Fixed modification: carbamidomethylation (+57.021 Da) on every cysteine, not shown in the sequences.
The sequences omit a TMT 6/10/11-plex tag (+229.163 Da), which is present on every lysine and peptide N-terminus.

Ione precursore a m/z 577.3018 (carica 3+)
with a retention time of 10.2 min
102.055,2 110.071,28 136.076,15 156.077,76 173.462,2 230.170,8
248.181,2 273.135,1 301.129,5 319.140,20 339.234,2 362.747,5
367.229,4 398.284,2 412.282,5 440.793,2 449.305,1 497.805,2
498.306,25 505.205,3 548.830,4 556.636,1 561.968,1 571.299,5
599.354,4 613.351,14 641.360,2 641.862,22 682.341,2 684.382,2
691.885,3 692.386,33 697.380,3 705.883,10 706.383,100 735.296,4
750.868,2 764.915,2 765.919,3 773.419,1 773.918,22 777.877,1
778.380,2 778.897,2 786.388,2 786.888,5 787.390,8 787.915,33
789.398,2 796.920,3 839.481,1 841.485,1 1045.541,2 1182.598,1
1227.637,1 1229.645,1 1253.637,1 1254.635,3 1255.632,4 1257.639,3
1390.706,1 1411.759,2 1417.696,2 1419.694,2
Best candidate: HKVGDTEGEYH
Reliability: almost certain
Calculated monoisotopic mass: 1728.8837 Da
Share of listed intensity explained: 73%
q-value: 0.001
Source protein: A-kinase anchor protein 4 (AKAP4, Q5JQC9)
Species: Homo sapiens
Observed mass: 1728.884 Da
Interpreted peaks: immonium E (102.055), immonium H (110.071), immonium Y (136.076), y1 (156.077), cleaved tag (230.170), y2-18 (301.129), y2 (319.140), a1 (339.234), b2^2 (362.747), b1 (367.229), b3^2 (412.282), b4^2 (440.793), b5^2 (498.306), y4 (505.205), b6^2 (548.830), parent-18^3 (571.299), b7^2 (613.351), b8^2 (641.862), y10^2 (682.341), b9-18^2 (697.380), b9^2 (706.383), y6 (735.296), b10^2 (787.915), b9 (1411.759)

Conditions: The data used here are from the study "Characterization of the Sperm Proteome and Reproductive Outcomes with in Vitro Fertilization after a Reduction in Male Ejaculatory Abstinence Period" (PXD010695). Organism of origin: Homo sapiens. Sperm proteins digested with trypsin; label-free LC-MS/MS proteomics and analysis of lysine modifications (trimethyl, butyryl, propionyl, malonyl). Sample details: material: sperm from semen; clinical group: normal. Digest: trypsin. Instrument: Orbitrap Fusion; fragmentation: HCD.